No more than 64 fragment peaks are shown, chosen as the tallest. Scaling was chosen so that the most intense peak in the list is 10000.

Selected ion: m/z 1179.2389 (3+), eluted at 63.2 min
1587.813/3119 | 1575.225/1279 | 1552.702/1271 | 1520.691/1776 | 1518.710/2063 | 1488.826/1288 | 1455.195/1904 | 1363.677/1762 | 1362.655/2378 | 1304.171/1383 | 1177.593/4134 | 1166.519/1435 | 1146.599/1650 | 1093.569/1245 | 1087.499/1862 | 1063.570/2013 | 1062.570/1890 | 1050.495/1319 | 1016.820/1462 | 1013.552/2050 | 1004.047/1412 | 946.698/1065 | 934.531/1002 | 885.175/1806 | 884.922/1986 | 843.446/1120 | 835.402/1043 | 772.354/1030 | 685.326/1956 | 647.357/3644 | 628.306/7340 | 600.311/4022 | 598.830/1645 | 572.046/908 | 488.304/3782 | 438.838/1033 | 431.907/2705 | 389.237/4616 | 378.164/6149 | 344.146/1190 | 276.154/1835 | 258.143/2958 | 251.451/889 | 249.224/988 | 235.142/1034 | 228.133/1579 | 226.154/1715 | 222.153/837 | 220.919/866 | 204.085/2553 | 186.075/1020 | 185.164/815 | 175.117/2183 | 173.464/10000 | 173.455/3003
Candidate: VYDLHGSC[Carbamidomethyl]SYVLASVC[Carbamidomethyl]HPKPGDEEFSIVLEK, probability 0.90
Mods: carbamidomethylation on C8 and carbamidomethylation on C16; Elemental formula: C157H239N39O50S2; Bond coverage: 12 of 30; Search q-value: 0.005; Neutral mass: 3534.695 Da
Marked peaks:
  628.306 b5
  378.164 b3
  389.237 y3
  1177.593 y21++
  600.311 a5
  488.304 y4
  1587.813 y14
  258.143 y2-H2O
  1362.655 y12
  685.326 b6
  1087.499 b19++
  276.154 y2
  1552.702 b14
  1093.569 y9
  235.142 a2
  772.354 b7

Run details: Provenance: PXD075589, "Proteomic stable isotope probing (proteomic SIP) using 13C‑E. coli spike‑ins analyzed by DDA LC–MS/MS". Sample details: organism: mouse gut microbiome with Escherichia coli spike-in; material: feces peptides spiked with E. coli peptides; treatment: 13C-labeled E. coli peptide spike-in; dose: 50 atom% 13C. Cleavage enzyme: trypsin. Tandem mass spectra were obtained on Orbitrap Fusion by means of HCD fragmentation.